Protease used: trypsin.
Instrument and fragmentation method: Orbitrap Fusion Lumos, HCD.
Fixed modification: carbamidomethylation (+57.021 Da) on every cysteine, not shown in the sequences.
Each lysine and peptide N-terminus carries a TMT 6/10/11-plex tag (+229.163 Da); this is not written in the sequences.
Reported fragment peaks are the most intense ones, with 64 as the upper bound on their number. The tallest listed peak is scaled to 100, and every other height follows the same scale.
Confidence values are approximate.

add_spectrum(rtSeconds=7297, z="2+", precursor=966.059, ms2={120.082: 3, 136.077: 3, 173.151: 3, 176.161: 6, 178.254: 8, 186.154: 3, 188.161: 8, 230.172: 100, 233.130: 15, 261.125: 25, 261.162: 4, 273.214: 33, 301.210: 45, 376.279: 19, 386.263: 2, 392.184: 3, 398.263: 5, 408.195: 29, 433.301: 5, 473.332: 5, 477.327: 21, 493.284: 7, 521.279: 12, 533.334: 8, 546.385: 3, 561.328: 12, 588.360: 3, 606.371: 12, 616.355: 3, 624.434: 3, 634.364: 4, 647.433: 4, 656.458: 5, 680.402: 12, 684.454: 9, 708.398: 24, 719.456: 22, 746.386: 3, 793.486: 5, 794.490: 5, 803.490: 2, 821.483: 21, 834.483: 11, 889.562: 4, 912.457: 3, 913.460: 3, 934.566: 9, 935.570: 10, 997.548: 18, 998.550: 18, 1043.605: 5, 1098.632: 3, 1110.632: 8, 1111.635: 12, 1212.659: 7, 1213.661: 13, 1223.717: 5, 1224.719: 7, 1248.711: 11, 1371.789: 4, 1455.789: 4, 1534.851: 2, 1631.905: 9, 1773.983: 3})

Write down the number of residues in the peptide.
Residue count: 12.

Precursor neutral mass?
In daltons, 1930.103, from (m/z − 1.00728) × 2.

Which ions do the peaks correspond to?
376.28 is y1, 477.33 is y2, 606.37 is y3, 719.46 is y4, 834.48 is y5, 997.55 is y6, 1110.63 is y7, 1223.72 is y8, 301.21 is b1, 398.26 is b2, 561.33 is b3, 708.40 is b4, 821.48 is b5, 934.57 is b6, 1212.66 is b8, 588.36 is y3-H2O, 273.21 is a1, 533.33 is a3, 680.40 is a4, 793.49 is a5, 233.13 is int. PY-CO, 261.13 is int. PY, 261.16 is int. FL, 392.18 is int. IYD, 408.20 is int. PYF, 521.28 is int. PYFL, 634.36 is int. PYFLI, 120.08 is F immonium, 136.08 is Y immonium, 230.17 is cleaved tag, 794.49 is a5 iso1, 935.57 is b6 iso1, 998.55 is y6 iso1

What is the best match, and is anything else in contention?
APYFLIYDLETK
Estimated probability: 0.99

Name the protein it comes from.
Dinitrogenase iron-molybdenum cofactor biosynthesis protein (Dhaf_1982, B8FRA7), residues 23 to 34.

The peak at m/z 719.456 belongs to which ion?
The peak at m/z 719.456 is y4: the last 4 residues (LETK), charge 1+.

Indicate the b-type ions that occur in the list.
b1, b2, b3, b4, b5, b6 and b8.

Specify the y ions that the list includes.
y1, y2, y3, y4, y5, y6, y7 and y8.